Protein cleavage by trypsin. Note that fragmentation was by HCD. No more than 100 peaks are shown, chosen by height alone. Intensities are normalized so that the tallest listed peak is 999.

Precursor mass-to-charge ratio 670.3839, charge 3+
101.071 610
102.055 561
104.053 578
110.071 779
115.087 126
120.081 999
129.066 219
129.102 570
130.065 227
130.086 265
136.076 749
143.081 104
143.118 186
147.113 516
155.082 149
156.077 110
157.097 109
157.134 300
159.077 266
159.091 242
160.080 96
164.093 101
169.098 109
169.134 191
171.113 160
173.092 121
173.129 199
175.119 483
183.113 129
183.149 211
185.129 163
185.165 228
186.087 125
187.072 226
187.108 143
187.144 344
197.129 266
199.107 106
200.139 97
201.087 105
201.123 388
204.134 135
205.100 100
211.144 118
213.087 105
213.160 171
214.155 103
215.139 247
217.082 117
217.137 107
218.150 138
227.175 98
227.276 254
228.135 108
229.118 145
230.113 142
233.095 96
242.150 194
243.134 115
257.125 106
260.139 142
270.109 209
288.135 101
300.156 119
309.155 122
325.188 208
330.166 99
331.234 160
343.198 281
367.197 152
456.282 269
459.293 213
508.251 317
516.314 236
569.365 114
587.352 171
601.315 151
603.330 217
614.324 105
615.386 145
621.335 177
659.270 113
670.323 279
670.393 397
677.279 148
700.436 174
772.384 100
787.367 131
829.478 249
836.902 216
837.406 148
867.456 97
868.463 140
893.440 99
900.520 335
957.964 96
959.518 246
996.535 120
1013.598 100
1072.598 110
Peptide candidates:
1) LTQILPGDSALAELQGAIAK: very high
Precursor mass error: +4.7 ppm
Share of listed intensity explained: 32%
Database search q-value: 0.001
Peptide ends: one end was not made by the enzyme
Peak assignments:
101.071: imm Q
102.055: imm E
129.102: y1-H2O
130.086: y1-NH3
147.113: y1
187.144: a2
197.129: b2-H2O
200.139: y2-H2O
201.123: y2-NH3
215.139: b2
218.150: y2
242.150: int GAI
257.125: int QGA
270.109: int PGD
325.188: b3-H2O
331.234: y3
343.198: b3
456.282: b4
459.293: y5
569.365: b5
587.352: y6
700.436: y7
829.478: y8
900.520: y9
996.535: b10
1013.598: y10